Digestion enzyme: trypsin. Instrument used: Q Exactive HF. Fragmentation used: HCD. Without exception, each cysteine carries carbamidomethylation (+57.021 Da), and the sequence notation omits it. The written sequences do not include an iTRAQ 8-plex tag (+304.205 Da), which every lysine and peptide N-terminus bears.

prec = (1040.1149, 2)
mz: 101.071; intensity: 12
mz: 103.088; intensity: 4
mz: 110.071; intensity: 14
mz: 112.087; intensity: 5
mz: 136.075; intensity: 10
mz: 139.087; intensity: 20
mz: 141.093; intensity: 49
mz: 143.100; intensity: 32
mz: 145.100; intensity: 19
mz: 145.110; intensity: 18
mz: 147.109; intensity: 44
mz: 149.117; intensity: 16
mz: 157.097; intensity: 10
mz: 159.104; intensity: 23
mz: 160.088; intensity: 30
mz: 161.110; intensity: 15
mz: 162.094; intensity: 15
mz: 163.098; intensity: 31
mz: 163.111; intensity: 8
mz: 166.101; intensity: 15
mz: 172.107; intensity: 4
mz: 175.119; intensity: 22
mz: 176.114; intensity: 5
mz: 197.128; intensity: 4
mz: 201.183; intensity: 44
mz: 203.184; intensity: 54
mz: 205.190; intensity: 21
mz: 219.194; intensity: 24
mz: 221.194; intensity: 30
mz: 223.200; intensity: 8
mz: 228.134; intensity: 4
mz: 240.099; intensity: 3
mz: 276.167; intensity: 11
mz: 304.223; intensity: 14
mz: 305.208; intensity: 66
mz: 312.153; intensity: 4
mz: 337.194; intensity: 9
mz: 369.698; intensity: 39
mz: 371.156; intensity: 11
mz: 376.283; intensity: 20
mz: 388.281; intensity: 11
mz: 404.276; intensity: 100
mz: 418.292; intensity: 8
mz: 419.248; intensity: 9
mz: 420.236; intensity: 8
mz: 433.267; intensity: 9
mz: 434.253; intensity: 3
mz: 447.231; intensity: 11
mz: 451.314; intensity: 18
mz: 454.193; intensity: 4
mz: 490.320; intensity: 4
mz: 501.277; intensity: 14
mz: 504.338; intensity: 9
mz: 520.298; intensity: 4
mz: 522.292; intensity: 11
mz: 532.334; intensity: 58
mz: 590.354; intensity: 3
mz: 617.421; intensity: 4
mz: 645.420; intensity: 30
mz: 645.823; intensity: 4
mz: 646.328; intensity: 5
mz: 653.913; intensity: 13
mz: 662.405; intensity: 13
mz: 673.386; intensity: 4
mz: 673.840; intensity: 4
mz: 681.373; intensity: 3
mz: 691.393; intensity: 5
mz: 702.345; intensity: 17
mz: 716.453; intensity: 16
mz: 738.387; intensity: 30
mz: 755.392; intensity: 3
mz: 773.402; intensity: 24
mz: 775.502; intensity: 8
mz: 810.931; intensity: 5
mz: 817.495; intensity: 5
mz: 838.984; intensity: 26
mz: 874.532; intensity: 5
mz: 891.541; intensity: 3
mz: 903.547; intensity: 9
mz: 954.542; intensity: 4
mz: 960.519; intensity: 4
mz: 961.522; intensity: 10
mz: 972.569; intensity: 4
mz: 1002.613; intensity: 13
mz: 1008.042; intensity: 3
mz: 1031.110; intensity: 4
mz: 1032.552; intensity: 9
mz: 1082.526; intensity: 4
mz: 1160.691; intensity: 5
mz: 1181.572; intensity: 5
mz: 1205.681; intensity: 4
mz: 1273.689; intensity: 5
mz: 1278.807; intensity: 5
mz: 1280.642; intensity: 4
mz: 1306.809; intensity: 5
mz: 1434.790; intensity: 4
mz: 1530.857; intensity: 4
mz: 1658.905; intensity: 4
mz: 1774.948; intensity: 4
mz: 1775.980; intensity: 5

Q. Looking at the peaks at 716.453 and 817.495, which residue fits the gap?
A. The gap amounts to 101.042; the matching residue is threonine (T) at residue mass 101.048.

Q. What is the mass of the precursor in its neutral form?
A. It is 2078.215 Da, since (m/z − 1.00728) × 2 gives that value.

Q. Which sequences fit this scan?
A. VQLATGKPGTN[Deamidated]TGLL
Reliability: good

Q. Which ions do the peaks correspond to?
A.
* 101.071 = imm(Q)
* 305.208 = tag ion
* 376.283 = a1
* 404.276 = b1
* 504.338 = a2
* 532.334 = b2
* 617.421 = a3
* 645.420 = b3
* 653.913 = b7++
* 662.405 = internal ATGK
* 673.386 = y11-H2O++
* 716.453 = b4
* 755.392 = y8-H2O
* 773.402 = y8
* 817.495 = b5
* 838.984 = b11++
* 874.532 = b6
* 1031.110 = precursor-H2O++
* 1205.681 = y9
* 1306.809 = b7
* 1434.790 = y12
* 1530.857 = y13-NH3
* 1658.905 = y14-NH3

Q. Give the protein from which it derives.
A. Phycobilisome 7.8 kDa linker polypeptide, allophycocyanin-associated, core (apcC, B0JRU6), residues 53 to 67.

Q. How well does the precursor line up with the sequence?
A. With a calculated m/z of 1040.1171, the error comes to -2.1 ppm.

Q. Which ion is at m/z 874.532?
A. The peak at m/z 874.532 comes from b6, that is, the first 6 residues (VQLATG), charge 1+.

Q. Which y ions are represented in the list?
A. y8, y9 and y12.